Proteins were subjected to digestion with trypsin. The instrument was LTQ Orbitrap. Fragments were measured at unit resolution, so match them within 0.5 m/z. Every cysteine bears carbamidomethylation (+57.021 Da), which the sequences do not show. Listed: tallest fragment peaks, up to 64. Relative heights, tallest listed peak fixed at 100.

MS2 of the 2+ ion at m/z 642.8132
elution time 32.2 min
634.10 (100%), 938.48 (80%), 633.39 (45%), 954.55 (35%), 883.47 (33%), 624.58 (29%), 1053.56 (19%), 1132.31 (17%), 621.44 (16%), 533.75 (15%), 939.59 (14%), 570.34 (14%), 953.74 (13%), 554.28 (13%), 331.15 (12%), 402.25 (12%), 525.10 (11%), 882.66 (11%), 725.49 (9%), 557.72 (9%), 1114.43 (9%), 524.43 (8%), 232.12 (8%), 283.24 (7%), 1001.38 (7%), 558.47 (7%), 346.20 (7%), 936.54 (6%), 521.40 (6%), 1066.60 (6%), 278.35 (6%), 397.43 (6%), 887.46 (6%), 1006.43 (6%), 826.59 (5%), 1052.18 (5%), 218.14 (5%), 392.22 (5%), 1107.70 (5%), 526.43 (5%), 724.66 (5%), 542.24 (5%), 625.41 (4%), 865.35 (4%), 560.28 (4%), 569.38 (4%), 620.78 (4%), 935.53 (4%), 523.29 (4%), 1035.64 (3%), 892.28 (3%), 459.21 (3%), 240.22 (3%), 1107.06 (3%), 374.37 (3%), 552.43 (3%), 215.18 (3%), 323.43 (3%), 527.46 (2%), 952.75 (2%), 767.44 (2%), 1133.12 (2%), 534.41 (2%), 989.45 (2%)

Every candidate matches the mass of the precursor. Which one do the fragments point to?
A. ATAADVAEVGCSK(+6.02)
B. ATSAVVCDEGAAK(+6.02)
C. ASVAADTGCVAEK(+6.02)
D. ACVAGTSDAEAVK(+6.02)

Choose D, ACVAGTSDAEAVK(+6.02). The b and y ions that match come to 3 for A, 3 for B, 1 for C and 14 for D.

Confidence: secure, 99%
Ions assigned: 232.12 -> b2+, 331.15 -> b3+, 402.25 -> b4+, 459.21 -> b5+, 523.29 -> y5+, 542.24 -> b6-H2O+, 560.28 -> b6+, 621.44 -> y6-NH3+, 634.10 -> precursor-H2O++, 725.49 -> y7+, 826.59 -> y8+, 883.47 -> y9+, 936.54 -> y10-H2O+, 954.55 -> y10+, 1035.64 -> y11-H2O+, 1053.56 -> y11+, 1114.43 -> b12-H2O+